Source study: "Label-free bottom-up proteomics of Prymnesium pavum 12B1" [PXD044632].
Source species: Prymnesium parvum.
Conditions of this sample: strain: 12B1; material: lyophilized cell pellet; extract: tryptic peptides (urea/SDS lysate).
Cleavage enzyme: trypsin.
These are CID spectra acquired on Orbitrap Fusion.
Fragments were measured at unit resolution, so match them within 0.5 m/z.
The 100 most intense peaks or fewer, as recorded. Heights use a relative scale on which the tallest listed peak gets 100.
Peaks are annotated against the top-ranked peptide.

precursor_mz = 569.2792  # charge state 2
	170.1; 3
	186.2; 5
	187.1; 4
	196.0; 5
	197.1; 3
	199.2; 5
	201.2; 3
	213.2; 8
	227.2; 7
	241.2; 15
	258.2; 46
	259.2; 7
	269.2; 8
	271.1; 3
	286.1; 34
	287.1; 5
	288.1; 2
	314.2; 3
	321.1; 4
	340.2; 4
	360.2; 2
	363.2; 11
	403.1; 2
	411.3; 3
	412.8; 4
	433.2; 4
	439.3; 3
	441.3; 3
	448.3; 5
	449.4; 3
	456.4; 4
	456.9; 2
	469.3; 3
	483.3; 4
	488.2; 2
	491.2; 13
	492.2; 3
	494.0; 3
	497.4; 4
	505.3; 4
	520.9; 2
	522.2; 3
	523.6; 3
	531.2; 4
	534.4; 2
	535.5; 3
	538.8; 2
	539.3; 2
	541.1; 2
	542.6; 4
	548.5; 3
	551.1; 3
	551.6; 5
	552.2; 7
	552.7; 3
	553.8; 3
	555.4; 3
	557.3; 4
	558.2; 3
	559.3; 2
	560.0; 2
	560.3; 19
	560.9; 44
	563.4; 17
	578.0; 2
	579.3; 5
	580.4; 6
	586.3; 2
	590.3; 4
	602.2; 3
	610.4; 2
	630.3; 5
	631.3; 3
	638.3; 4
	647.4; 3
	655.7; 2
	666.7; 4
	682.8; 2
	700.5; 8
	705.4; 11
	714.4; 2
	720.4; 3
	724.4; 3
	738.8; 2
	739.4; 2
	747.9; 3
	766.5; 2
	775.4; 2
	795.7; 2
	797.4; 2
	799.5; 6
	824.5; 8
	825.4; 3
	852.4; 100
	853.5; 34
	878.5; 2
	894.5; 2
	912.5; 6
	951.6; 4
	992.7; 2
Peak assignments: 258.2: a2 | 286.1: b2 | 363.2: y3 | 433.2: b3 | 491.2: y4 | 492.2: y4 13C | 560.3: parent-H2O++ | 590.3: y5 | 705.4: y6 | 775.4: b6 | 852.4: y7 | 853.5: y7 13C
Peptide candidates:
* WVFDVQTDK (confidence 0.99)
Formula: C53H76N12O16
Intensity explained: 43%
Protein match: HORMA domain-containing protein (AB1Y20_004611, A0AB34IX71)
Measured neutral mass: 1136.544 Da
Order not fixed by the main ion series: W1-V2, T7-K9